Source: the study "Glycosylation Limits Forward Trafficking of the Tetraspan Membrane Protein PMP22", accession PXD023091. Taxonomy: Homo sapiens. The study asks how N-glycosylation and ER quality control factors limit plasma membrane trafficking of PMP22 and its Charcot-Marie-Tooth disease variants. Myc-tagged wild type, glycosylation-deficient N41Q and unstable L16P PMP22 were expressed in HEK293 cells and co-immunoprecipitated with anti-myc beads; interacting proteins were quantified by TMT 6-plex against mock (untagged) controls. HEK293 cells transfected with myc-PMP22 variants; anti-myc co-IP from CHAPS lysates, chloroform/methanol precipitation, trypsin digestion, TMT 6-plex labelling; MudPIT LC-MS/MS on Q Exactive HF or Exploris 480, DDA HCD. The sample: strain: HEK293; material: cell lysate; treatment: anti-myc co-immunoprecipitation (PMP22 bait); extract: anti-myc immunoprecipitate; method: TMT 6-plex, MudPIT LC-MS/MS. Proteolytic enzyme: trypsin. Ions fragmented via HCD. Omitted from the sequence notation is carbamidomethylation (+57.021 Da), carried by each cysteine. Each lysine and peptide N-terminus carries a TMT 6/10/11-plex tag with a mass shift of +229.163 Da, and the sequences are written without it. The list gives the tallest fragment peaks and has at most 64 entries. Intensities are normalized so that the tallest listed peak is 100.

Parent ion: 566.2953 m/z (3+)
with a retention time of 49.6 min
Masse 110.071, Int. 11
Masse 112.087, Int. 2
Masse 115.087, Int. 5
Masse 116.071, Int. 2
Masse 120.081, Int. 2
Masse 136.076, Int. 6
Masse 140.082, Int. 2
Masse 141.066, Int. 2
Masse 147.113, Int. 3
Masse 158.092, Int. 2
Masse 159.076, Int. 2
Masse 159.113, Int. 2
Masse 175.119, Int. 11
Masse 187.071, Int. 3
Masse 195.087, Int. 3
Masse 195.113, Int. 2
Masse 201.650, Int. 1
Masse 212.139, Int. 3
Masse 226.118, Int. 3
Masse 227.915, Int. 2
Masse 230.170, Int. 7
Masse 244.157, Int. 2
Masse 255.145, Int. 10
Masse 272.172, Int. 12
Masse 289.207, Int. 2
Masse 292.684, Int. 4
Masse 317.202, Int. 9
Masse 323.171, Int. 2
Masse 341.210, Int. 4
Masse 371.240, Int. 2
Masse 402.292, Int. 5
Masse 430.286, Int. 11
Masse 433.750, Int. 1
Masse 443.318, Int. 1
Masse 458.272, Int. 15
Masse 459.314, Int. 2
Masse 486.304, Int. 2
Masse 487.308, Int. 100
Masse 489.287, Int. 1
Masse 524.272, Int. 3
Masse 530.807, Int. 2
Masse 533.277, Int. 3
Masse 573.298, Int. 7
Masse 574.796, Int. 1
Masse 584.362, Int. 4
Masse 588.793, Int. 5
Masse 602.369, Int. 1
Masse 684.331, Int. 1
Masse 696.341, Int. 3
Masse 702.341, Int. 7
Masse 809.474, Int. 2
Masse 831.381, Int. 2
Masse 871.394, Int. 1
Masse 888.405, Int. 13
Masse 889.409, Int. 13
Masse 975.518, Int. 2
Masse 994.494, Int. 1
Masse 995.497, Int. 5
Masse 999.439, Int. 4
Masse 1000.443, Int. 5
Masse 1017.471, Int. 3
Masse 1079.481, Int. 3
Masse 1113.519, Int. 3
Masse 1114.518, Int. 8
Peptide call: SLGPPQGEEDSVPR
Est. probability: 0.99
Mods: only the fixed ones
Explained intensity: 73%
Bonds covered: 12 of 13
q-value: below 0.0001
Species: Homo sapiens
Precursor neutral mass: 1695.864 Da
Residues the ladder does not order: P5-Q6
Assignments: {"y1": 175.12, "y2": 272.17, "y3": 371.24, "y4": 458.27, "y5": 573.30, "y6": 702.34, "y7": 831.38, "y8": 888.41, "y10": 1113.52, "b1": 317.20, "b2": 430.29, "b3": 487.31, "b4": 584.36, "b6": 809.47, "y1-NH3": 158.09, "y2-NH3": 255.15, "y6-H2O": 684.33, "y9-NH3": 999.44, "a1": 289.21, "a2": 402.29, "a3": 459.31, "GE-CO internal": 159.08, "GE internal": 187.07, "PP internal": 195.11, "PQ internal": 226.12, "PPQ internal": 323.17, "imm. R-NH3": 112.09, "whole tag": 230.17, "y8 iso1": 889.41, "y9-NH3 iso1": 1000.44}